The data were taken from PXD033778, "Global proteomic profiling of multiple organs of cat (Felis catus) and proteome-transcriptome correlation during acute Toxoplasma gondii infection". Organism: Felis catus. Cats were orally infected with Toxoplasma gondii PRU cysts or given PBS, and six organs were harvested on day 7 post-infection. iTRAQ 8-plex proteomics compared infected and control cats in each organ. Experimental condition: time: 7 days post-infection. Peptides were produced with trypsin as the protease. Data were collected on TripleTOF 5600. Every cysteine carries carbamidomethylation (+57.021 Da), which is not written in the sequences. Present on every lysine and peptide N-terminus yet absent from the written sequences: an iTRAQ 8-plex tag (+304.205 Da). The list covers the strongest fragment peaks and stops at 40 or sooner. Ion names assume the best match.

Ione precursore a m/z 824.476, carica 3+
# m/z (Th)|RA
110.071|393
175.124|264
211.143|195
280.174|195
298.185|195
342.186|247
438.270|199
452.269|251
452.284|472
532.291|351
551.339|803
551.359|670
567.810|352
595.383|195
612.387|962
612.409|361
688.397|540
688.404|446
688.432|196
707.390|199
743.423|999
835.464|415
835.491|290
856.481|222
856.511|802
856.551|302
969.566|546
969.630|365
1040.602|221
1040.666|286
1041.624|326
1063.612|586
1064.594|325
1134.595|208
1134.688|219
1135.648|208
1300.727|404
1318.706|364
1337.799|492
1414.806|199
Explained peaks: {"110.071": "immonium H", "211.143": "int PI", "298.185": "y5-NH3++", "342.186": "int IMP", "438.270": "int PIVQ", "452.284": "b1", "532.291": "b6++", "551.359": "b2", "567.810": "b7++", "595.383": "int PSLALI", "612.387": "y5", "688.404": "b3", "707.390": "b10-H2O++", "743.423": "y6", "835.464": "b4", "856.511": "y7", "1318.706": "b9", "1337.799": "y12"}
Rank 1: FVHFIDAPSLALIMPIVQR
Probability: 99%
PTMs: only the fixed ones; Calculated monoisotopic mass: 2470.4077 Da; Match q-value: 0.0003; Protein match: TOG domain-containing protein (GCN1, A0ABI7ZU50); Location: 1648-1666; Measured neutral mass: 2470.406 Da; Residues whose order the peaks leave open: I5-D6, P8-S9, L10-L12, P15-R19